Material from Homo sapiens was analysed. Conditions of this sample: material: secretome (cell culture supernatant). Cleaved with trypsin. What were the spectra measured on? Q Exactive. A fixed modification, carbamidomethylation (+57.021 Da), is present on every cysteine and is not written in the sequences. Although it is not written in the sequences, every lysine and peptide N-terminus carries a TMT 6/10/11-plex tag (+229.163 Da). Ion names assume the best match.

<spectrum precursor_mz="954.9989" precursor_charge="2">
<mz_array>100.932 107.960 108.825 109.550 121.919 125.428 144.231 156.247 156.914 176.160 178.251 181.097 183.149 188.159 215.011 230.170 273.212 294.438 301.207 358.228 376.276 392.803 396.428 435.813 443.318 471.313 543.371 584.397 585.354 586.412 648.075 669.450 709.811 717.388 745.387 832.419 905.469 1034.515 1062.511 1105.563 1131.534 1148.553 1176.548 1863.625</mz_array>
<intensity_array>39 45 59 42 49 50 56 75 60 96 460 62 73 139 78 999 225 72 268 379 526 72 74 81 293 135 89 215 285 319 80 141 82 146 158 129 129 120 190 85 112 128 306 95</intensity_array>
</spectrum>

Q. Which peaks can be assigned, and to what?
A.
ion	m/z
y1 +K	376.276
y3 +PI	586.412
b1 +A	301.207
b2 +G	358.228
b3 +L	471.313
b4 +N	585.354
b5 +C	745.387
b6 +S	832.419
b8 +TE	1062.511
b9 +N	1176.548
y4-CH4SO	669.450
a1	273.212
a3	443.318
a5	717.388
a8	1034.515
a9	1148.553
cleaved tag	230.170

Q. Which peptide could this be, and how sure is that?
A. AGLNCSTENM(+15.99)PIK
Conf.: 0.99